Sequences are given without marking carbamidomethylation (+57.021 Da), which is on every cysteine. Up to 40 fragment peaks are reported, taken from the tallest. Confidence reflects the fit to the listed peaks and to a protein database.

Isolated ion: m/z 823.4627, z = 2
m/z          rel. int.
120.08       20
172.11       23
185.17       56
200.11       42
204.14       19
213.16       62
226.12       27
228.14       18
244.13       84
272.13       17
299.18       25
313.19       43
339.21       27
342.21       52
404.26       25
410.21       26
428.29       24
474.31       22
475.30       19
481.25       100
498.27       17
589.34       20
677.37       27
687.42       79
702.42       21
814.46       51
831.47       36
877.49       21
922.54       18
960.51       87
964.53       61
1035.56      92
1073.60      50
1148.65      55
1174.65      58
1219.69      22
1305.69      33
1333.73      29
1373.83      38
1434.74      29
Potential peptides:
* QALNALASSIAMASLGK (confidence 99%)
PTMs: none
Precursor mass error: +14.5 ppm
Explained intensity: 45%
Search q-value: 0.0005
Protein: Probable glycine dehydrogenase (decarboxylating) subunit 1 (gcvPA, A0A1D2LBI4)
Cleavage: one end was not made by the enzyme
Fragment ions: a2 at 172.11 | b2 at 200.11 | y2 at 204.14 | LN internal at 228.14 | ALN internal at 299.18 | b3 at 313.19 | y4 at 404.26 | b4-NH3 at 410.21 | y5 at 475.30 | b5-NH3 at 481.25 | b5 at 498.27 | y7 at 677.37 | precursor-H2O++ at 814.46 | y9 at 877.49 | y10 at 964.53 | y11 at 1035.56 | y12 at 1148.65 | y13 at 1219.69 | y14 at 1333.73

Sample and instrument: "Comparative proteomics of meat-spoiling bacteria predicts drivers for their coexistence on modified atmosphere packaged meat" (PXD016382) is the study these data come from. Sample conditions: material: bacterial cells; medium: meat simulation medium; time: exponential growth phase. Proteolysis: trypsin. How were the spectra acquired? On Q Exactive HF-X, using HCD.